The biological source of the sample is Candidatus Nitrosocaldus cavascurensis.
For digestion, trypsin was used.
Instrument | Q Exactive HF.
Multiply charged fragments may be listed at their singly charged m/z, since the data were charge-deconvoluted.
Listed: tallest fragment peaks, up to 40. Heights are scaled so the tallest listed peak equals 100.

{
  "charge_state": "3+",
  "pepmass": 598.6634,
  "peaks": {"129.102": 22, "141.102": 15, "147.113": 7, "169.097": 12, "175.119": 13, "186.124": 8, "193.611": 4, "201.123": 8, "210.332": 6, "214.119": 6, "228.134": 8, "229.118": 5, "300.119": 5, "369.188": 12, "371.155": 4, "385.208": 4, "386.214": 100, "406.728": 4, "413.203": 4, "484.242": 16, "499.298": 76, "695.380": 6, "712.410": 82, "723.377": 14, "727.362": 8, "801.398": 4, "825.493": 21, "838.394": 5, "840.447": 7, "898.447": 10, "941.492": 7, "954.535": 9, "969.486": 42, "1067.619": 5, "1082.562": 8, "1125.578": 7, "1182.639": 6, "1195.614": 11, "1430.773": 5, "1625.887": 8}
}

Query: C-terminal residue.
R = arginine.

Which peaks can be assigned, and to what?
175.12 is y1 +R; 386.21 is y3 +PN; 193.61 is y3²⁺; 499.30 is y4 +L; 712.41 is y6 +NV; 825.49 is y7 +I; 954.54 is y8 +E; 1067.62 is y9 +I; 1182.64 is y10 +D; 1625.89 is y14; 169.10 is b2 +AP; 371.16 is b4 +SD; 484.24 is b5 +L; 727.36 is b7 +KD; 840.45 is b8 +I; 969.49 is b9 +E; 369.19 is y3-NH3; 695.38 is y6-NH3; 141.10 is a2; 228.13 is a3; 941.49 is a9; 186.12 is int(NV-CO); 201.12 is int(DL-CO); 214.12 is int(NV); 229.12 is int(DL); 300.12 is int(PSD); 413.20 is int(PSDL)

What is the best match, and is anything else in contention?
APSDLKDIEINVLPNR
Match probability: 99%
Runners-up: nothing close